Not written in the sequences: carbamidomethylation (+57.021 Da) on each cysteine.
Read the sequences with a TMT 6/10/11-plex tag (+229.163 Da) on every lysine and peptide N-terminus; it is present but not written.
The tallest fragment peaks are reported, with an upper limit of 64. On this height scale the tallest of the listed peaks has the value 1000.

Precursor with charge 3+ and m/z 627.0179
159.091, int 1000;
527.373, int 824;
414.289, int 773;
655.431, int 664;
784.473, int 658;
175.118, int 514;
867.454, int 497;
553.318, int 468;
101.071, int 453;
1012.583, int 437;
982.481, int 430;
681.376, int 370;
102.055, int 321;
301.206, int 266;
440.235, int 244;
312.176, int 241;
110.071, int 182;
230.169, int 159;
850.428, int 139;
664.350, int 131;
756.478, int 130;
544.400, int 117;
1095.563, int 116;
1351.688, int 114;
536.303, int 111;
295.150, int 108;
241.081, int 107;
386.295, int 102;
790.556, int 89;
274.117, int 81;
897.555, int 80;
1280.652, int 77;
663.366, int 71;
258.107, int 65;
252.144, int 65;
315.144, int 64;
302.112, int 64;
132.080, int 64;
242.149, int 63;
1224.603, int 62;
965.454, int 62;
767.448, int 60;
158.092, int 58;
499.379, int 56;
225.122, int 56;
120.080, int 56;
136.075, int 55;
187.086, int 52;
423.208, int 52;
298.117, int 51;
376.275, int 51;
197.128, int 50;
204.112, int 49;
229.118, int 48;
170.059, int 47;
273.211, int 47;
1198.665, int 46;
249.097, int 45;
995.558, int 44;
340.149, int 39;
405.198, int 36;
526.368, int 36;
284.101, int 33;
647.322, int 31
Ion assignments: [(101.071, "immonium Q"), (102.055, "immonium E"), (110.071, "immonium H"), (158.092, "y1-NH3"), (159.091, "immonium W"), (175.118, "y1"), (229.118, "int LD"), (230.169, "intact tag"), (242.149, "int LQ"), (258.107, "int QE"), (273.211, "a1"), (274.117, "int DW-CO"), (295.150, "y2-NH3"), (301.206, "b1"), (302.112, "int DW"), (312.176, "y2"), (315.144, "int WQ"), (386.295, "a2"), (414.289, "b2"), (423.208, "y3-NH3"), (440.235, "y3"), (499.379, "a3"), (527.373, "b3"), (553.318, "y4"), (655.431, "b4"), (664.350, "y5-NH3"), (681.376, "y5"), (756.478, "a5"), (767.448, "b5-NH3"), (784.473, "b5"), (850.428, "y6-NH3"), (867.454, "y6"), (897.555, "b6"), (965.454, "y7-NH3"), (982.481, "y7"), (995.558, "b7-NH3"), (1012.583, "b7"), (1095.563, "y8"), (1198.665, "b8"), (1224.603, "y9")]
First choice: AILQELDWQLQHR
Est. probability: 99%
Other candidates: n/a
Elemental formula: C82[13C]4H136N23[15N]O23 | Explained intensity: 87% | Measured neutral mass: 1878.032 Da | Stretches of unproven order: none

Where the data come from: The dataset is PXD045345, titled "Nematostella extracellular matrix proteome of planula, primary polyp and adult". Source species: Nematostella vectensis. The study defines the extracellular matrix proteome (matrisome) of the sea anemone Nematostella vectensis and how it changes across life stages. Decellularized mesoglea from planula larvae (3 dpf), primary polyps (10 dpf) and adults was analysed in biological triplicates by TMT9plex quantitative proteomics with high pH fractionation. Conditions of this sample: material: decellularized mesoglea (extracellular matrix). Peptides were generated by digestion with trypsin. The instrument used was Q Exactive.